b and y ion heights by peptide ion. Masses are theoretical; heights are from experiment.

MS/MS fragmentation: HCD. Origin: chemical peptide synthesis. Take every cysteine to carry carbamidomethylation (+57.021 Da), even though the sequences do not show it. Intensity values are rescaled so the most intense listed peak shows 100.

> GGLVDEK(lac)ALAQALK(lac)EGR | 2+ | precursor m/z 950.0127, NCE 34
175.119; 9 "y1" | 228.134; 38 "b3" | 232.140; 21 "y2" | 327.203; 7 "b4" | 361.183; 20 "y3" | 442.230; 4 "b5" | 561.299; 28 "y4" | 571.272; 3 "b6" | 674.383; 19 "y5" | 745.420; 31 "y6" |
771.388; 4 "b7" | 842.425; 10 "b8" | 873.479; 41 "y7" | 944.516; 94 "y8" | 955.509; 3 "b9" | 1026.547; 2 "b10" | 1057.600; 71 "y9" | 1128.637; 100 "y10" | 1225.642; 1 "b12" | 1328.753; 41 "y11" |
1457.796; 22 "y12" | 1572.823; 46 "y13" | 1671.891; 3 "y14"

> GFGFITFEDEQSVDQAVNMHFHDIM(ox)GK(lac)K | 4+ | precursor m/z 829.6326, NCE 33
147.113; 35 "y1" | 205.097; 60 "b2" | 262.119; 83 "b3" | 390.202; 34 "y6++" | 404.250; 26 "y3" | 409.187; 34 "b4" | 551.286; 25 "y4" | 623.319; 10 "b6" | 653.313; 10 "y16+++" | 664.370; 23 "y5" |
666.315; 11 "y10++" | 723.337; 29 "y11++" | 772.871; 47 "y12++" | 779.397; 20 "y6" | 808.390; 29 "y13++" | 872.419; 13 "y14++" | 916.456; 24 "y7" | 929.932; 100 "y15++" | 979.467; 25 "y16++" | 1022.983; 50 "y17++" |
1063.524; 34 "y8" | 1143.499; 23 "b10" | 1151.533; 14 "y19++" | 1200.583; 21 "y9" | 1209.047; 28 "y20++" | 1331.624; 15 "y10" | 1397.626; 14 "y23++" | 1445.666; 22 "y11"

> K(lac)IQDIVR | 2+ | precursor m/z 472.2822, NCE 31
175.119; 29 "y1" | 274.187; 7 "y2" | 314.207; 16 "b2" | 315.682; 1 "y5++" | 372.224; 1 "y6++" | 387.271; 15 "y3" | 442.266; 6 "b3" | 502.298; 27 "y4" | 557.293; 5 "b4" | 630.357; 100 "y5" |
670.377; 2 "b5" | 743.441; 36 "y6"

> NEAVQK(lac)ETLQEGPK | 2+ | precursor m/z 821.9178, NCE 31
147.113; 15 "y1" | 244.093; 88 "b2" | 244.166; 6 "y2" | 301.187; 25 "y3" | 315.130; 100 "b3" | 414.198; 12 "b4" | 430.230; 5 "y4" | 451.235; 1 "y8++" | 542.257; 14 "b5" | 543.277; 5 "b9++" |
558.288; 12 "y5" | 607.307; 7 "b10++" | 615.322; 10 "y10++" | 664.856; 5 "y11++" | 671.372; 1 "y6" | 742.373; 1 "b6" | 772.420; 19 "y7" | 901.463; 40 "y8" | 1085.547; 5 "b9" | 1101.579; 43 "y9" |
1213.606; 12 "b10" | 1229.637; 26 "y10" | 1328.706; 16 "y11" | 1342.649; 2 "b11" | 1399.670; 1 "b12" | 1399.743; 6 "y12" | 1496.723; 1 "b13"

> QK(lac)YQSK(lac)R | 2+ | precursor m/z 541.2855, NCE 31
175.119; 31 "y1" | 295.666; 1 "y4++" | 329.182; 17 "b2" | 375.235; 14 "y2" | 377.198; 7 "y5++" | 462.267; 50 "y3" | 477.256; 6 "y6++" | 492.245; 5 "b3" | 590.326; 46 "y4" | 620.304; 1 "b4" |
753.389; 100 "y5" | 907.452; 1 "b6" | 953.505; 7 "y6"

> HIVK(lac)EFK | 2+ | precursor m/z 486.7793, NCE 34
147.113; 39 "y1" | 251.150; 82 "b2" | 275.671; 8 "b4++" | 294.181; 55 "y2" | 312.174; 4 "y4++" | 340.192; 4 "b5++" | 350.219; 21 "b3" | 423.224; 24 "y3" | 550.335; 29 "b4" | 623.340; 32 "y4" |
679.377; 38 "b5" | 722.408; 100 "y5" | 826.446; 6 "b6" | 835.492; 56 "y6"